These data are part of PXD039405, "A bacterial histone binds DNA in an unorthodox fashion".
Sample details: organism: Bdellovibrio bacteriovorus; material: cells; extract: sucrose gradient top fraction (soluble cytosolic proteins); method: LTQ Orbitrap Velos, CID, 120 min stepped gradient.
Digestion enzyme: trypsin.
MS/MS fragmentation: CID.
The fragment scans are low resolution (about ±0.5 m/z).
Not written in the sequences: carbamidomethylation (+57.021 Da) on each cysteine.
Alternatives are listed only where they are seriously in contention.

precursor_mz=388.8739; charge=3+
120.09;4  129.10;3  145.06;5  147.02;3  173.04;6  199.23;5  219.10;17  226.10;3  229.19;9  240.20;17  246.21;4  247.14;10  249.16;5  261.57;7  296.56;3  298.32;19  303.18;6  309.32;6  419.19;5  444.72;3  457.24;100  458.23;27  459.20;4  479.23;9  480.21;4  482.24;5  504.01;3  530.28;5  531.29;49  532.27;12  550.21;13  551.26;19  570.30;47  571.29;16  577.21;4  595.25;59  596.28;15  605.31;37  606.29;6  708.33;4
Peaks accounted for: 120.09 imm. F, 129.10 y_1-H2O, 147.02 y_1, 229.19 y_3^2, 298.32 b_6^2, 457.24 y_3, 458.23 y_3 M+1, 482.24 b_5, 504.01 y_8^2, 570.30 y_4, 571.29 y_4 M+1, 577.21 b_6-H2O, 595.25 b_6, 596.28 b_6 M+1, 708.33 b_7
Top candidate: SAHDALIYFK
Estimated confidence: confident
Close rivals: nothing close
Modifications: none
Molecular formula: C55H81N13O15
Error: +2.0 ppm
Share of listed intensity explained: 55%
Bonds covered: 5 of 9
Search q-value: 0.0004